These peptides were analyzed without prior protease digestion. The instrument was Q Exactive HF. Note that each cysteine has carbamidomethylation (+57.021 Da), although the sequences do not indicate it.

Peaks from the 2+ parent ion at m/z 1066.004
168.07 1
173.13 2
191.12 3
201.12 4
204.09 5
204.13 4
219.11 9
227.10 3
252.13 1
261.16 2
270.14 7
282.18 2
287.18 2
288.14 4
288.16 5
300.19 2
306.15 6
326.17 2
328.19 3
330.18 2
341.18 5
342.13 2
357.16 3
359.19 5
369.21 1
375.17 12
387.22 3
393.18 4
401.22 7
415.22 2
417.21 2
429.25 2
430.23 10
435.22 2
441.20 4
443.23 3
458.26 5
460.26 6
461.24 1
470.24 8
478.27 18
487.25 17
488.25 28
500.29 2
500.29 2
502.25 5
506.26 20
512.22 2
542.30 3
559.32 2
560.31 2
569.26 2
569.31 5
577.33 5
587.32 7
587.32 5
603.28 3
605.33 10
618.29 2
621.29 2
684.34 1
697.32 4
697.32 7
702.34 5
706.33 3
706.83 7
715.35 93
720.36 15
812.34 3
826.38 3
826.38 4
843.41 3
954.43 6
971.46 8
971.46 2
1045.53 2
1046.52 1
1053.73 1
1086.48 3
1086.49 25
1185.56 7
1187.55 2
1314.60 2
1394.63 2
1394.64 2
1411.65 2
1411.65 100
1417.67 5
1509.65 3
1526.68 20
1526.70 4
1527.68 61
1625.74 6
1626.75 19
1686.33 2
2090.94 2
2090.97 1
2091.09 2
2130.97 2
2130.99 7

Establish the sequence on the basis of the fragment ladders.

The precursor sits at m/z 1066.004 with charge 2+, so the neutral mass is 2129.993 Da.

y ions, from the C-terminus, starting at water plus a proton (19.018):
y2 204.13: +185.11 = possibly G + K
y4 430.23: +226.10 = possibly E + P
y5 487.25: +57.02 = G
y6 618.29: +131.04 = M
y7 715.35: +97.06 = P
y8 843.41: +128.06 = Q
y9 971.46: +128.05 = Q
y10 1086.49: +115.03 = D
y11 1185.56: +99.07 = V
y12 1314.60: +129.04 = E
y13 1411.65: +97.05 = P
y14 1526.68: +115.03 = D
y15 1625.74: +99.06 = V
From: last y ion; to: whole peptide (MH+); difference: 505.26 = a gap, left open

b series, read from the N-terminus, beginning at a proton (1.007):
b2 219.11: +218.10 = possibly A + F
b3 306.15: +87.04 = S
b4 393.18: +87.03 = S
b5 506.26: +113.08 = L/I
b6 605.33: +99.07 = V
b7 720.36: +115.03 = D
b ion 1045.53: +325.17 = a gap, left open

Reading, N- to C-terminus: [218.10]SSLVDPEVDQQPMG[226.10][185.11] (unresolved stretches are given as masses). L is written for L/I.

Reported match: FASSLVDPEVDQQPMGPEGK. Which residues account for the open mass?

FA weighs 218.106, for the gap of 218.10.
PE weighs 226.095, for the gap of 226.10.
GK weighs 185.116, for the gap of 185.11.
Its calculated mass is 2129.994 Da, and the precursor gives 2129.993.

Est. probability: 99%
Explained peaks:
y2: 204.13
y4: 430.23
y5: 487.25
y6: 618.29
y7: 715.35
y8: 843.41
y9: 971.46
y10: 1086.49
y11: 1185.56
y12: 1314.60
y13: 1411.65
y13(2+): 706.33
y14: 1526.68
y15: 1625.74
b2: 219.11
b3: 306.15
b4: 393.18
b5: 506.26
b6: 605.33
b7: 720.36
b10: 1045.53
y8-NH3: 826.38
y9-NH3: 954.43
y13-NH3: 1394.63
y14-NH3: 1509.65
b3-H2O: 288.14
b4-H2O: 375.17
b5-H2O: 488.25
b6-H2O: 587.32
b7-H2O: 702.34
b15-H2O: 1626.75
a2: 191.12
a5: 478.27
a6: 577.33
prec: 2130.99
SL-CO internal: 173.13
SL internal: 201.12
PE internal: 227.10
SSL-H2O internal: 270.14
SLV-H2O internal: 282.18
SSL internal: 288.16
SLV internal: 300.19
PEV internal: 326.17
LVD internal: 328.19
DPE internal: 342.13
ASSL internal: 359.19
SSLV internal: 387.22
SLVD internal: 415.22
VDPE internal: 441.20
PMGPE internal: 512.22
PEVDQ internal: 569.26
PEVDQQ internal: 697.32